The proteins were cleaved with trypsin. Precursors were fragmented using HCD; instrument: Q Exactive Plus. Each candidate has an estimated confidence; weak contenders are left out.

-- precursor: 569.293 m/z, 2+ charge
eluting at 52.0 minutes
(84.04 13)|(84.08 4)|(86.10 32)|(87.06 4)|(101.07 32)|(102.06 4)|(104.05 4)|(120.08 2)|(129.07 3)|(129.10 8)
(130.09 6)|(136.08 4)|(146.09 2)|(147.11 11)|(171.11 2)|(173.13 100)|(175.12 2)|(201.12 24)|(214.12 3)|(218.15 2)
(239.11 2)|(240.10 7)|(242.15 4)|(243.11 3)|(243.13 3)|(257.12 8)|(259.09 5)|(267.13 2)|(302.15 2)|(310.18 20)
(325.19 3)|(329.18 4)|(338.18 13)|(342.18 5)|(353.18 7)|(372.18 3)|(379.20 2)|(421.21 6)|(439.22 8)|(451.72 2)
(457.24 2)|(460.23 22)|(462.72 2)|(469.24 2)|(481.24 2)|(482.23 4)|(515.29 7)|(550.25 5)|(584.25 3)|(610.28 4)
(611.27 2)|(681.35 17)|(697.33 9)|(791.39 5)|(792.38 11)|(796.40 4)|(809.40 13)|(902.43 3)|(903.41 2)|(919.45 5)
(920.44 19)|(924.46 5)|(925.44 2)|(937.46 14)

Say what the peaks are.
147.11 is y1 +K, 310.18 is y2 +Y, 439.22 is y3 +E, 681.35 is y5 +LE, 809.40 is y6 +Q, 937.46 is y7 +Q, 469.24 is y7++, 201.12 is b2 +SL, 329.18 is b3 +Q, 457.24 is b4 +Q, 129.10 is y1-H2O, 130.09 is y1-NH3, 421.21 is y3-H2O, 550.25 is y4-H2O, 791.39 is y6-H2O, 792.38 is y6-NH3, 919.45 is y7-H2O, 920.44 is y7-NH3, 460.23 is y7-H2O++, 173.13 is a2, 242.15 is int(LQ), 243.13 is int(LE), 257.12 is int(QQ), 259.09 is int(EE), 372.18 is int(LEE), 84.04 is imm(E-H2O), 84.08 is imm(K-NH3), 86.10 is imm(L/I), 101.07 is imm(Q), 102.06 is imm(E), 136.08 is imm(Y)

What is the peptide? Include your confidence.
{"SLQQLEEYK": "99%"}

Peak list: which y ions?
y1, y2, y3, y5, y6 and y7.

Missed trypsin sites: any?
Missed cleavages: none.

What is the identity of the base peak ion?
The peak at m/z 173.13 belongs to a2, i.e. the first 2 residues (SL), charge 1+, minus CO.

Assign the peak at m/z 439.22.
What appears at m/z 439.22 is y3, namely the last 3 residues (EYK), charge 1+.